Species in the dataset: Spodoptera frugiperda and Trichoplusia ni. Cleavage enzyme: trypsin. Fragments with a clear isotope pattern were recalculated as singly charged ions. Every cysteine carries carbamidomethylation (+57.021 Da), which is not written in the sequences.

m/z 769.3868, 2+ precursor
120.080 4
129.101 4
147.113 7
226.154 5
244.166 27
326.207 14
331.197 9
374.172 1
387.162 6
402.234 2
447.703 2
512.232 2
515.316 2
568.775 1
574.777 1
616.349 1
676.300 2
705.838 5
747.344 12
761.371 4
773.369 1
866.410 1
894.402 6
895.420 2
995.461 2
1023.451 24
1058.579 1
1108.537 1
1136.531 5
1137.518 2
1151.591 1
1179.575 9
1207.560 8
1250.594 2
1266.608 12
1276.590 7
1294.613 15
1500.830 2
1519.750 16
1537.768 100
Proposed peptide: RDDFAAAFELASPK, probability 0.99
PTMs: none
Molecular formula: C69H104N18O22
Precursor error: +1.2 ppm
Intensity explained: 85%
Backbone bonds with an ion: 9 of 13
Protein: RalBP1-associated Eps domain-containing protein 1 (LOC113508968, A0A7E5X5G3)
Location: 491-504
Protein's organism: Trichoplusia ni
Precursor neutral mass: 1536.759 Da
Order not shown by the fragments: R1-D3, F4-A6
What each peak is: F immonium 120.08 | y1-H2O 129.10 | y1 147.11 | y2-H2O 226.15 | y2 244.17 | y3 331.20 | b7++ 374.17 | b3 387.16 | y4 402.23 | b8++ 447.70 | b9++ 512.23 | y5 515.32 | b10++ 568.78 | b6 676.30 | b7 747.34 | a8 866.41 | b8 894.40 | a9 995.46 | b9 1023.45 | a10 1108.54 | b10 1136.53 | y11 1151.59 | a11 1179.58 | b11 1207.56 | a12 1266.61 | b12-H2O 1276.59 | b12 1294.61 | precursor 1537.77